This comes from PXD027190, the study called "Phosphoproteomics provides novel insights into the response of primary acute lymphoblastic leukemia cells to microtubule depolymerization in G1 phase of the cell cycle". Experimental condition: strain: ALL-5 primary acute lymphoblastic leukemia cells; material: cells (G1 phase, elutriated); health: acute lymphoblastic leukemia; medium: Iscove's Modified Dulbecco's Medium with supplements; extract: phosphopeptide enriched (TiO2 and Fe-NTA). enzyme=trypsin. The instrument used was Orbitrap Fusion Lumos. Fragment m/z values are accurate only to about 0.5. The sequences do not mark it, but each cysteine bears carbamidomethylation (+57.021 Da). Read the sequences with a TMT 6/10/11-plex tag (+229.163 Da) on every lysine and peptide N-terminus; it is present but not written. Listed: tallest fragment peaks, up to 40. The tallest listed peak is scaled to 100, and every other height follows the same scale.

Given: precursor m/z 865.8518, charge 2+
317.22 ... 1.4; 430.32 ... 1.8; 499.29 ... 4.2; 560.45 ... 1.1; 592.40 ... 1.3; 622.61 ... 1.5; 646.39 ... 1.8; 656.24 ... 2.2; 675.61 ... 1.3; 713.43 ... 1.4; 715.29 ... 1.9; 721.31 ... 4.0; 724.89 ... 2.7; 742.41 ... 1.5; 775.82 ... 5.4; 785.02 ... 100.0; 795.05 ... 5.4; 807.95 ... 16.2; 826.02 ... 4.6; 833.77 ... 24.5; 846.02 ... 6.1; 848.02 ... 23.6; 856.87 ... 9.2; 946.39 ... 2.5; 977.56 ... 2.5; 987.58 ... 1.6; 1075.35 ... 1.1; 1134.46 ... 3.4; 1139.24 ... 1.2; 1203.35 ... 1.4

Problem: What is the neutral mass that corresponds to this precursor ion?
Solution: It is 1729.689 Da, since (m/z − 1.00728) × 2 gives that value.

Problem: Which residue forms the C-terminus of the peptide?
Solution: R, that is, arginine.

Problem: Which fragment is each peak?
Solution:
656.24: y5
1134.46: y9
430.32: b2 +SL
946.39: b6
499.29: b3-98
646.39: b4-98
977.56: b7-98
856.87: p-18^2+

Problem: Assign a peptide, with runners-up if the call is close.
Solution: SLS[+79.9663]FSDEM[+15.9949]SSCR (confident, 98%)

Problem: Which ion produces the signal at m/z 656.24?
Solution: The peak at m/z 656.24 is assigned to y5, which represents the last 5 residues (MSSCR), charge 1+.